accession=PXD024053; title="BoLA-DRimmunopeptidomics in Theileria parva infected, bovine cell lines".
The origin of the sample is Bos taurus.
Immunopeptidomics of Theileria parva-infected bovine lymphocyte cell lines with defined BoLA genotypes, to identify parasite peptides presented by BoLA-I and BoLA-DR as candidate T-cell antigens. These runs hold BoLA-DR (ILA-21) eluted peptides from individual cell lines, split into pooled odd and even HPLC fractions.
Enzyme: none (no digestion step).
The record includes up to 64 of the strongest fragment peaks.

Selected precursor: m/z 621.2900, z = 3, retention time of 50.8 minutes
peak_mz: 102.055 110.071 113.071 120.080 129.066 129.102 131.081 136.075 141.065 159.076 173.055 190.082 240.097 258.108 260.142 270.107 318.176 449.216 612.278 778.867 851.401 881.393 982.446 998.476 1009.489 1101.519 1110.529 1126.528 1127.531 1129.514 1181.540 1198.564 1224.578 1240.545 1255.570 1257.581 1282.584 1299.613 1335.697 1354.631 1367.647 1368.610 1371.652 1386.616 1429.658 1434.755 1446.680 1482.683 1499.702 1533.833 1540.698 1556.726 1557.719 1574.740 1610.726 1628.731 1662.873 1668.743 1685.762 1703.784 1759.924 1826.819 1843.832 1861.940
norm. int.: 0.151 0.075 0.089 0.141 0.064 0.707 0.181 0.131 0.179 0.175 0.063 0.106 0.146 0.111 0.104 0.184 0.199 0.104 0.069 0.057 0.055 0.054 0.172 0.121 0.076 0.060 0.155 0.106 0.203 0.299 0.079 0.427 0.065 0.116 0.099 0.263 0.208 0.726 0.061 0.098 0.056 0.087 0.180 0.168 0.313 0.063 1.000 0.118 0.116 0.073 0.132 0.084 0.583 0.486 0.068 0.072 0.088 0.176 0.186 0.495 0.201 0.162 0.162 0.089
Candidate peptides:
1. GTEQFTAMRDLYMKNG, 99%
Modifications: none | Precursor mass error: -0.9 ppm | Intensity explained: 59% | Bonds covered: 10 of 15 | Observed mass: 1860.848 Da | Residues the ladder does not order: G1-T2, M8-L11, N15-G16
Matched peaks:
ion	m/z
immonium E	102.06
immonium F	120.08
a2+	131.08
immonium Y	136.08
b2-H2O+	141.07
b2+	159.08
y2-NH3+	173.06
y2+	190.08
internal EQ-H2O	240.10
internal EQ	258.11
internal MK	260.14
b3-H2O+	270.11
y3+	318.18
y4+	449.22
y5+	612.28
y13-H2O++	778.87
y9+	1127.53
y10-NH3+	1181.54
y10+	1198.56
y11-NH3+	1282.58
y11+	1299.61
y12-NH3+	1429.66
y12+	1446.68
y13-H2O+	1556.73
y13-NH3+	1557.72
y13+	1574.74
y14-H2O+	1685.76
y14+	1703.78